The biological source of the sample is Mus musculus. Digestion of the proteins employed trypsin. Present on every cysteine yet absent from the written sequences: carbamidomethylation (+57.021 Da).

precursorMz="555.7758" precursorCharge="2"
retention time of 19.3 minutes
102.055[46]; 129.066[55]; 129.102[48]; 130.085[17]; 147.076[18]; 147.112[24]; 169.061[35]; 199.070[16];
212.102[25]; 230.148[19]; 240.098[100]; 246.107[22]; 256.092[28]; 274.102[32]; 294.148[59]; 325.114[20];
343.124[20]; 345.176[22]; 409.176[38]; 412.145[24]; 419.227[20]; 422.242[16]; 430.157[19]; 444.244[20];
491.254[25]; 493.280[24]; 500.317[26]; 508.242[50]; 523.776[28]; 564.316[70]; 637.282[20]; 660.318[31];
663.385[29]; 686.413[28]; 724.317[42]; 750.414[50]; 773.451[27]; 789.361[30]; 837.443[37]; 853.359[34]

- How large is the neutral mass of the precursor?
  Neutral mass: 1109.537 Da; formula: (m/z − 1.00728) × 2.

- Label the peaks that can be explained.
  {"147.112": "y1", "422.242": "y3", "493.280": "y4", "564.316": "y5", "663.385": "y6", "750.414": "y7", "837.443": "y8", "419.227": "y8 2+", "491.254": "y10 2+", "274.102": "b3", "129.102": "y1-H2O", "130.085": "y1-NH3", "500.317": "y5-CH4SO", "686.413": "y7-CH4SO", "773.451": "y8-CH4SO", "169.061": "b2-H2O", "256.092": "b3-H2O", "343.124": "b4-H2O", "430.157": "b5-H2O", "102.055": "a1", "246.107": "a3", "523.776": "parent-CH4SO 2+", "345.176": "int SSVA"}

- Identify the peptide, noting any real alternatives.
  [Acetyl]-SGSSSVAAM[Oxidation]KK - 0.99

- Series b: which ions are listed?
  b3.